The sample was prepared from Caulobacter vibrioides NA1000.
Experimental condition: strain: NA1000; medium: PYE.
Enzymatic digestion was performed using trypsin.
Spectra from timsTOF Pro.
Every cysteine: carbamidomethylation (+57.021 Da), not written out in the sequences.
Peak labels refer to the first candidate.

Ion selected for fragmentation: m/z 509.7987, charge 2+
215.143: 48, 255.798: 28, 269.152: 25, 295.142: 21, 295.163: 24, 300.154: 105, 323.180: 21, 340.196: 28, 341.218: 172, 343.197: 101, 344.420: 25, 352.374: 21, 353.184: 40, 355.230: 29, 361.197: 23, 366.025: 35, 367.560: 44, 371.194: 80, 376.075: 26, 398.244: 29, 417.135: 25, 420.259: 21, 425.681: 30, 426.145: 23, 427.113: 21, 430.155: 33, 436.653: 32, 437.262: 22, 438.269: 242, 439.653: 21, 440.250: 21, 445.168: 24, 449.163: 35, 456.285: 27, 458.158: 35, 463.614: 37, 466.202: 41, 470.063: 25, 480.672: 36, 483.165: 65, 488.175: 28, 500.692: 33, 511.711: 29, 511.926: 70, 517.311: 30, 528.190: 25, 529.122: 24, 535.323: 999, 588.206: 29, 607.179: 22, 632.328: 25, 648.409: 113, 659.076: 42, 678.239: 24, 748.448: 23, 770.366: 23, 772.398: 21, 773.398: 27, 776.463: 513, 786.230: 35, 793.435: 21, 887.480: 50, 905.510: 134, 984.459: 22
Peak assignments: y3 at 341.218, y4 at 438.269, y5 at 535.323, y6 at 648.409, y8 at 776.463, y9 at 905.510, b3 at 300.154, b4 at 371.194, y4-18 at 420.259, b4-18 at 353.184, a2 at 215.143, a4 at 343.197
Interpretation: IEGAIPPPPK [0.99]
Modified residues: none | Formula: C48H79N11O13 | Precursor mass error: -3.0 ppm | Cleavages seen: 7 of 9 | Protein: Phosphonates transport system permease protein phnE (CCNA_00368, A0A0H3C553) | Protein positions: 8-17 | Organism: Caulobacter vibrioides